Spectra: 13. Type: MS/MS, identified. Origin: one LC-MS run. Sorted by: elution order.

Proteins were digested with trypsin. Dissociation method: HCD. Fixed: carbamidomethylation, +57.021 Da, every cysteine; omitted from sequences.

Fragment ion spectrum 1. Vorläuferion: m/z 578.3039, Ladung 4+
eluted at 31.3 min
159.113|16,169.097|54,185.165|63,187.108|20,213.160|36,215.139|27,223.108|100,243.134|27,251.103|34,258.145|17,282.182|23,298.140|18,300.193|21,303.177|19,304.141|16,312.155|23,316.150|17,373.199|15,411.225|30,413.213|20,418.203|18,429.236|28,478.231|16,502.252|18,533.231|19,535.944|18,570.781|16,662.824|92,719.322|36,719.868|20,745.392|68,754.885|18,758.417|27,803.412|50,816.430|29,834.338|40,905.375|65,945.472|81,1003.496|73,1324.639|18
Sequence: IESVLYPALPSHPQHEVHEK 90%
Formula: C105H160N28O31
Error: +2.6 ppm
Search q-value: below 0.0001
Neutral mass: 2309.186 Da
Order not fixed by the main ion series: I1-E2, S3-V4, L5-Y6, A8-L9, P10-S11, P13-V17, H18-K20
Assignments: 413.213 y3, 1003.496 y8, 502.252 y8++, 570.781 y9++, 1324.639 y11, 662.824 y11++, 754.885 y13++, 803.412 y14++, 535.944 y14+++, 243.134 b2, 429.236 b4, 258.145 y2-H2O, 312.155 b3-H2O, 411.225 b4-H2O, 215.139 a2, 282.182 PAL internal, 298.140 ESV-H2O internal, 300.193 SVL internal, 316.150 ESV internal

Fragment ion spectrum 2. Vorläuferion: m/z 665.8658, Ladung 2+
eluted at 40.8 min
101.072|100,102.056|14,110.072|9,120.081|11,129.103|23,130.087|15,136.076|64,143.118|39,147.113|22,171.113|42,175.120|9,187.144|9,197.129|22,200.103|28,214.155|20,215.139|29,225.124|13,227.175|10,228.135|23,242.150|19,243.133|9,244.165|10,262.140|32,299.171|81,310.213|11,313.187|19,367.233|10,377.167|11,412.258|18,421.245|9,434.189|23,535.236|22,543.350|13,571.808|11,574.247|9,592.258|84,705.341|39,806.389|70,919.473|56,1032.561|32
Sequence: VAQLLTIGTGDDK 99%
Formula: C57H99N15O21
Error: +2.3 ppm
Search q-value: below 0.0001
Neutral mass: 1329.717 Da
Order not fixed by the main ion series: V1-A2
Assignments: 147.113 y1, 262.140 y2, 377.167 y3, 434.189 y4, 535.236 y5, 592.258 y6, 705.341 y7, 806.389 y8, 919.473 y9, 1032.561 y10, 171.113 b2, 299.171 b3, 412.258 b4, 129.103 y1-H2O, 130.087 y1-NH3, 574.247 y6-H2O, 571.808 y11-H2O++, 143.118 a2, 187.144 LT-CO internal, 197.129 LT-H2O internal, 200.103 AQ internal, 214.155 QL-CO internal, 215.139 LT internal, 227.175 LL internal, 242.150 QL internal, 313.187 AQL internal, 101.072 immonium Q

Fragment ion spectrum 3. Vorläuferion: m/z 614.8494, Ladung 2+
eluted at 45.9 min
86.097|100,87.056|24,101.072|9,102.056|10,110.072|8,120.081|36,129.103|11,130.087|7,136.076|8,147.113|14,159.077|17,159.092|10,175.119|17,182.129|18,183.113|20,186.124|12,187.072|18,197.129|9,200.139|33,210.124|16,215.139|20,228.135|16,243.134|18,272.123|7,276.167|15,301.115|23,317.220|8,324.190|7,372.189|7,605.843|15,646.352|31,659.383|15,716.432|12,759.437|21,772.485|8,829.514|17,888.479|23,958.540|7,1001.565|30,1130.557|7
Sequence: QVIELGALETR 99%
Formula: C53H93N15O18
Error: +1.6 ppm
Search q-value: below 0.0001
Neutral mass: 1227.684 Da
Order not fixed by the main ion series: Q1-V2, G6-E9
Assignments: 175.119 y1, 276.167 y2, 646.352 y6, 759.437 y7, 888.479 y8, 1001.565 y9, 228.135 b2, 210.124 b2-H2O, 324.190 b3-NH3, 101.072 a1, 200.139 a2, 605.843 precursor-H2O++, 215.139 IE-CO internal, 243.134 IE internal, 86.097 immonium L/I, 102.056 immonium E

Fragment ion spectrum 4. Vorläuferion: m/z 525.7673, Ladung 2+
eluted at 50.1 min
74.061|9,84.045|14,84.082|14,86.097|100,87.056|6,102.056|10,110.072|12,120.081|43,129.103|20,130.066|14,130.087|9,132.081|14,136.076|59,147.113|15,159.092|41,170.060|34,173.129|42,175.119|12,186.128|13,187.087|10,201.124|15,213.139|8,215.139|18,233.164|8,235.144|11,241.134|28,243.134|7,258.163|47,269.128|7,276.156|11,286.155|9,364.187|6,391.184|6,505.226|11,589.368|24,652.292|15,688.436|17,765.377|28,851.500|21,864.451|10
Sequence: WVLFNDEK 99%
Formula: C50H71N11O14
Error: +1.8 ppm
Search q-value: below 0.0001
Neutral mass: 1049.520 Da
Order not fixed by the main ion series: none
Assignments: 147.113 y1, 276.156 y2, 391.184 y3, 505.226 y4, 652.292 y5, 765.377 y6, 864.451 y7, 286.155 b2, 129.103 y1-H2O, 130.087 y1-NH3, 258.163 a2, 84.045 immonium E-H2O, 84.082 immonium K-NH3, 86.097 immonium L/I, 87.056 immonium N, 102.056 immonium E, 120.081 immonium F, 159.092 immonium W
Probably co-isolated: SLYVTSLIR/2 at m/z 526.31, with 175.119 y1, 201.124 b2, 364.187 b3, 589.368 y5, 688.436 y6, 851.500 y7

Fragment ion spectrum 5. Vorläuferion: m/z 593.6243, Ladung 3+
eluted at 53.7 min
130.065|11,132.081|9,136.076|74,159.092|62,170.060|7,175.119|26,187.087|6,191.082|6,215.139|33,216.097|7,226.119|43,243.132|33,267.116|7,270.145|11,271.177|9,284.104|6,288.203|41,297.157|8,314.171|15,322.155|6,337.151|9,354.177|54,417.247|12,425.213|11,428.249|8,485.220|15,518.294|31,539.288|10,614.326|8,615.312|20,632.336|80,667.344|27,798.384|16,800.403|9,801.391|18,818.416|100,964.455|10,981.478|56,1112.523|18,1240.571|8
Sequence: LEAPQQMYWNTELR 99%
Formula: C79H119N21O24S
Error: +3.0 ppm
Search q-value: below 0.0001
Neutral mass: 1777.851 Da
Order not fixed by the main ion series: L1-E2, P4-Q5
Assignments: 175.119 y1, 288.203 y2, 417.247 y3, 518.294 y4, 632.336 y5, 818.416 y6, 981.478 y7, 1112.523 y8, 1240.571 y9, 243.132 b2, 314.171 b3, 539.288 b5, 667.344 b6, 798.384 b7, 271.177 y2-NH3, 614.326 y5-H2O, 615.312 y5-NH3, 800.403 y6-H2O, 801.391 y6-NH3, 964.455 y7-NH3, 215.139 a2, 216.097 NT internal, 226.119 PQ internal, 297.157 APQ internal, 354.177 PQQ internal, 425.213 APQQ internal, 485.220 PQQM internal, 136.076 immonium Y, 159.092 immonium W

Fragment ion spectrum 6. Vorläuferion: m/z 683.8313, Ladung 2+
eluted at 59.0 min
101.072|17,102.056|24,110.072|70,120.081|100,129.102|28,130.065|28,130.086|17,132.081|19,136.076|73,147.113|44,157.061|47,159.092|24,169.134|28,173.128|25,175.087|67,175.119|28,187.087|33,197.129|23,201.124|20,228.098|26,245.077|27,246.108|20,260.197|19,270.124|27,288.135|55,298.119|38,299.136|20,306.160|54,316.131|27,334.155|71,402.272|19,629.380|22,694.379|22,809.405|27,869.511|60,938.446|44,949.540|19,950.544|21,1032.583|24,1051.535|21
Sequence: EWIEDYEAALK 99%
Formula: C63H91N13O21
Error: +2.0 ppm
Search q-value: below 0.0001
Neutral mass: 1365.648 Da
Order not fixed by the main ion series: E1-W2, Y6-E7
Assignments: 147.113 y1, 260.197 y2, 402.272 y4, 694.379 y6, 809.405 y7, 938.446 y8, 1051.535 y9, 316.131 b2, 129.102 y1-H2O, 130.086 y1-NH3, 298.119 b2-H2O, 102.056 a1, 288.135 a2, 136.076 immonium Y, 159.092 immonium W

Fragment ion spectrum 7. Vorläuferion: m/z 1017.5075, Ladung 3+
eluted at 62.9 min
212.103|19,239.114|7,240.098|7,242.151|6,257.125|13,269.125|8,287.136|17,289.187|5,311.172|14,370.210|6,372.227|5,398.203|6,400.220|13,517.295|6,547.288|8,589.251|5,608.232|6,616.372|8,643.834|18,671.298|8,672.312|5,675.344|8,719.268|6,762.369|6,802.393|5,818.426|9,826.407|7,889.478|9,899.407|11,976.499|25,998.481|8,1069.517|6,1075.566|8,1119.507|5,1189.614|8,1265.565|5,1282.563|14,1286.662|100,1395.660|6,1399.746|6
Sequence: ASQLFQSQDNYIQQIPNVSASDVEVAAK 99%
Formula: C132H208N36O47
Error: +0.5 ppm
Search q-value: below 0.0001
Neutral mass: 3049.501 Da
Order not fixed by the main ion series: A1-Q3, S7-N10, S19-A20, S21-D22, E24-V25, A26-K28
Assignments: 289.187 y3, 517.295 y5, 616.372 y6, 818.426 y8, 976.499 y10, 1075.566 y11, 1189.614 y12, 1286.662 y13, 643.834 y13++, 1399.746 y14, 287.136 b3, 400.220 b4, 547.288 b5, 675.344 b6, 1119.507 b10, 1282.563 b11, 1395.660 b12, 269.125 b3-H2O, 372.227 a4, 212.103 PN internal, 242.151 QL internal, 257.125 QQ internal, 311.172 PNV internal, 370.210 IQQ internal, 398.203 PNVS internal

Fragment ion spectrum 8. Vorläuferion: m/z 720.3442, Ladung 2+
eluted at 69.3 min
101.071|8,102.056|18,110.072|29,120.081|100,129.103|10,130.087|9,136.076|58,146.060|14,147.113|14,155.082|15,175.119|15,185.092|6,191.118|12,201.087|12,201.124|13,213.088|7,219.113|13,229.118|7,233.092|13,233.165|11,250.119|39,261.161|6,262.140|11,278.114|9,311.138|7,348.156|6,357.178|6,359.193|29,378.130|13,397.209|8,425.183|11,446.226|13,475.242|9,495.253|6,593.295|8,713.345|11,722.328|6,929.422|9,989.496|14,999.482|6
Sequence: IFSYTDTHYHR 90%
Formula: C66H90N18O19
Error: +7.6 ppm
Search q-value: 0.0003
Neutral mass: 1438.674 Da
Order not fixed by the main ion series: I1-F2, S3-Y4, T5-D6, T7-H8, Y9-H10
Assignments: 175.119 y1, 475.242 y3, 713.345 y5, 357.178 y5++, 929.422 y7, 261.161 b2, 233.165 a2, 110.072 immonium H, 120.081 immonium F, 136.076 immonium Y

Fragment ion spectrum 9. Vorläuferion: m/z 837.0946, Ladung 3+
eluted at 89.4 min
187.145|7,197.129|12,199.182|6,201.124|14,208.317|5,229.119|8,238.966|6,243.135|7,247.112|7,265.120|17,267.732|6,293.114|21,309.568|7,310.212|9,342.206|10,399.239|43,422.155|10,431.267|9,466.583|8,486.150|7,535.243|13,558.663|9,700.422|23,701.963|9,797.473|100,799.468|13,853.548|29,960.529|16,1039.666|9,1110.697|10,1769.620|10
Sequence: YEELIDLLTEENSYPPAMILR 90%
Formula: C113H177N25O37S
Error: +6.4 ppm
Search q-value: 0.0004
Neutral mass: 2508.262 Da
Order not fixed by the main ion series: Y1-E2, I5-S13, P16-R21
Assignments: 700.422 y6, 797.473 y7, 399.239 y7++, 960.529 y8, 293.114 b2, 422.155 b3, 535.243 b4, 265.120 a2, 201.124 ID-CO internal, 229.119 ID internal, 243.135 EL internal, 342.206 LID internal

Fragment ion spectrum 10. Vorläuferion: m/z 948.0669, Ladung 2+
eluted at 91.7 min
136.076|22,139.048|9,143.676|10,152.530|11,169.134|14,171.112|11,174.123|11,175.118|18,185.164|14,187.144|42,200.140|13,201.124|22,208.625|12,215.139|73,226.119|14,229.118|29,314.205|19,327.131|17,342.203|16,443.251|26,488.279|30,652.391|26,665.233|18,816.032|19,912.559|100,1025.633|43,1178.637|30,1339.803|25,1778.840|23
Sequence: TLVELNSIIPTLLNLNK 90%
Formula: C86H151N21O26
Error: +2.8 ppm
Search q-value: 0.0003
Neutral mass: 1894.119 Da
Order not fixed by the main ion series: T1-L2, N6-I8, P10-L13, N14-K17
Assignments: 488.279 y4, 912.559 y8, 1025.633 y9, 1339.803 y12, 215.139 b2, 314.205 b3, 443.251 b4, 187.144 a2, 201.124 SI internal, 229.118 VE internal, 342.203 LVE internal

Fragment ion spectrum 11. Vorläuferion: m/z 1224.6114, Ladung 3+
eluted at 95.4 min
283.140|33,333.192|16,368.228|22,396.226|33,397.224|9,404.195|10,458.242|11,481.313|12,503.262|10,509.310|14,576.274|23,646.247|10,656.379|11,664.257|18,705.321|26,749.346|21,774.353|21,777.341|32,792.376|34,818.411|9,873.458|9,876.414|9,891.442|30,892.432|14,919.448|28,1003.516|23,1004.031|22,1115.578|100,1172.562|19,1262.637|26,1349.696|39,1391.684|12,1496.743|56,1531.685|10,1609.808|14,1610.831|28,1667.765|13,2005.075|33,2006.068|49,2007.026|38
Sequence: AGQFVSMAVPSDGSYGIPQGLIFSFPVTIEGGEWK 90%
Formula: C170H251N39O50S
Error: +2.9 ppm
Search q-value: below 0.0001
Neutral mass: 3670.812 Da
Order not fixed by the main ion series: A1-F4, S6-A8, P10-I17, P18-L21, P26-V27, G31-E33, W34-K35
Assignments: 333.192 y2, 576.274 y5, 705.321 y6, 818.411 y7, 919.448 y8, 1115.578 y10, 1262.637 y11, 1349.696 y12, 1496.743 y13, 1609.808 y14, 2005.075 y18, 404.195 b4, 503.262 b5, 792.376 b8, 891.442 b9, 1667.765 b17, 774.353 b8-H2O, 1172.562 b12-H2O, 283.140 PQG internal, 396.226 GIPQ internal, 509.310 PQGLI internal, 656.379 PQGLIF internal, 2006.068 y18 isotope

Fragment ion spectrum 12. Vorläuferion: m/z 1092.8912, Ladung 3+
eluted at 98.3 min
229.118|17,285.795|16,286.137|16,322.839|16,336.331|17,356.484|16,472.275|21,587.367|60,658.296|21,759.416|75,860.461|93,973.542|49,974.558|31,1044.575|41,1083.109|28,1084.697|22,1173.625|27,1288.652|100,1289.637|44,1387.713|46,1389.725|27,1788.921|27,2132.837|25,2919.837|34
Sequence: LDATEQSLLDNSLLSTSTVDEAITGDWLIR 90%
Formula: C141H230N36O53
Error: +3.3 ppm
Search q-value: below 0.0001
Neutral mass: 3275.652 Da
Order not fixed by the main ion series: L1-D2, A3-Q6, S7-T18, G25-D26, W27-R30
Assignments: 587.367 y4, 759.416 y6, 860.461 y7, 973.542 y8, 1044.575 y9, 1173.625 y10, 1288.652 y11, 1387.713 y12, 229.118 b2, 658.296 b6

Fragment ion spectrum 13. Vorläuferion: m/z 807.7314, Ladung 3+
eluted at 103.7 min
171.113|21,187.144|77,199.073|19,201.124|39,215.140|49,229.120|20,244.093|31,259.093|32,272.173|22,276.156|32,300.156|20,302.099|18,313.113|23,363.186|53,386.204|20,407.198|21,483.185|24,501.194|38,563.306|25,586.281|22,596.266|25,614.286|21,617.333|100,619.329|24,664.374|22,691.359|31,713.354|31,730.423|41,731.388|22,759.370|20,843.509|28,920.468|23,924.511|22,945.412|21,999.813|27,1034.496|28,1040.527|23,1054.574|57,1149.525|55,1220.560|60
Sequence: TLNVTMALEEVADDIDQSLSEK 90%
Formula: C101H169N25O41S
Error: +3.9 ppm
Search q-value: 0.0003
Neutral mass: 2420.172 Da
Order not fixed by the main ion series: T1-L2, N3-V11, D14-D16, S18-L19, E21-K22
Assignments: 276.156 y2, 363.186 y3, 563.306 y5, 691.359 y6, 1034.496 y9, 1149.525 y10, 1220.560 y11, 215.140 b2, 713.354 b7-H2O, 187.144 a2, 300.156 EVA internal, 302.099 ADD internal